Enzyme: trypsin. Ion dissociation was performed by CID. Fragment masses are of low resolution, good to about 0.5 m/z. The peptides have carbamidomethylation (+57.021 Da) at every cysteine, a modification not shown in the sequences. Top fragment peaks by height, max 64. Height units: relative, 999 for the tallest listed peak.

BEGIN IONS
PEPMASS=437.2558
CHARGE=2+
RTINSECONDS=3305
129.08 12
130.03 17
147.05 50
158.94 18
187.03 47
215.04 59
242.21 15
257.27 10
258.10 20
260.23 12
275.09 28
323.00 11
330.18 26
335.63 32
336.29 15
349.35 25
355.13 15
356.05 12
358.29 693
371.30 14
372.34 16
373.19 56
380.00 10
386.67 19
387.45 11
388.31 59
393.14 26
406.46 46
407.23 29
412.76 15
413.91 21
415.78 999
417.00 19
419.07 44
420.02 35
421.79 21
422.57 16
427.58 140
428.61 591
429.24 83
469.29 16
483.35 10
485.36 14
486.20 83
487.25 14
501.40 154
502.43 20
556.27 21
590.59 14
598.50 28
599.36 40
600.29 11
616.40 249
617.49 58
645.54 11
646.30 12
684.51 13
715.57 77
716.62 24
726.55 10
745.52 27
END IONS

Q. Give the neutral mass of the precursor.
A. 872.497 Da, found by subtracting 1.00728 from the m/z and multiplying the difference by 2.

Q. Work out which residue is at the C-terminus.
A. Lysine [K].

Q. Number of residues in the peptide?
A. 7 residues long.

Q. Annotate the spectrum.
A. {"y1": 147.05, "y2": 275.09, "y6(2+)": 358.29, "b3": 373.19, "y3": 388.31, "parent-H2O(2+)": 428.61, "b4": 486.20, "b4 iso1": 487.25, "y4": 501.40, "y4 iso1": 502.43, "y5-H2O": 598.50, "y5": 616.40, "y5 iso1": 617.49, "y6": 715.57, "y6 iso1": 716.62}

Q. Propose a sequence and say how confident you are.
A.
1. (carb)-DVDLLKK | very likely, 85%
2. other | long shot, 15%

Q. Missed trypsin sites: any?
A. 1, C-terminal to K6.

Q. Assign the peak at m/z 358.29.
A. The ion observed at m/z 358.29 is y6(2+). It represents the last 6 residues (VDLLKK), charge 2+.